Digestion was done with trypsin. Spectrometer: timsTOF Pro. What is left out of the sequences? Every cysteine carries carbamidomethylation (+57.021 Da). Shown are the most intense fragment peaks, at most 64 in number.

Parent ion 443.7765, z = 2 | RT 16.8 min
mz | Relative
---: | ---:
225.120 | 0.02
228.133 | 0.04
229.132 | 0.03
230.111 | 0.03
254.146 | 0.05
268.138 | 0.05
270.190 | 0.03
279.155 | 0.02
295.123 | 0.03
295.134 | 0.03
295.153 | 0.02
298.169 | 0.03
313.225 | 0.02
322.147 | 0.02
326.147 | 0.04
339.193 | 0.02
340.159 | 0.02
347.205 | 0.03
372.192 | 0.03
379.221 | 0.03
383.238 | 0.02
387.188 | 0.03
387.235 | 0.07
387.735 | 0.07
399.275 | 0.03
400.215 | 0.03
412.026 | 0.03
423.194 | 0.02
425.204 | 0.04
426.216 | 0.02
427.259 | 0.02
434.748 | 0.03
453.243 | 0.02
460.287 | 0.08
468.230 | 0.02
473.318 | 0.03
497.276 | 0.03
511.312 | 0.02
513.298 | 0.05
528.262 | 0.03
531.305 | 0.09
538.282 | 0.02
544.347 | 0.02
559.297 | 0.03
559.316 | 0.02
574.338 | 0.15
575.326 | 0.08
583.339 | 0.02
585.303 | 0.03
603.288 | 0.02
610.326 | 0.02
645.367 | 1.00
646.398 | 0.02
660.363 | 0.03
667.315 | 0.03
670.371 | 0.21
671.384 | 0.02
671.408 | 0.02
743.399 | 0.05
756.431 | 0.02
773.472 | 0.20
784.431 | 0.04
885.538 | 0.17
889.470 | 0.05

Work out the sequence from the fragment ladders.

Given a precursor m/z of 443.7765 and a charge of 2+, the neutral mass equals 885.538 Da.

y ions, from the C-terminus, starting at water plus a proton (19.018):
y ion 347.205: +328.187 = a gap, not read here
y ion 460.287: +113.082 = L/I
y ion 574.338: +114.051 = N
y ion 645.367: +71.029 = A
y ion 773.472: +128.105 = K
What is left from the last y ion to MH+: 113.07 = L/I

Take a proton (1.007) as the start and read the b series from the N-terminus:
b ion 313.225: +312.218 = a gap consistent with R + R
b ion 427.259: +114.034 = N

These singly charged ions give only part of the sequence: LKANL<328.187>. L stands for leucine or isoleucine, which have the same mass.

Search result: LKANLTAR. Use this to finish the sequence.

- TAR: calculated 328.186, observed 328.187
The peptide's calculated mass is 885.540 Da.

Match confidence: 99%
Interpreted peaks:
mz,ion
228.13,internal NL
229.13,y2-17
279.16,y5-17^2
313.23,b3
347.21,y3
387.24,y7^2
399.28,a4
427.26,b4
460.29,y4
574.34,y5
645.37,y6
756.43,y7-17
773.47,y7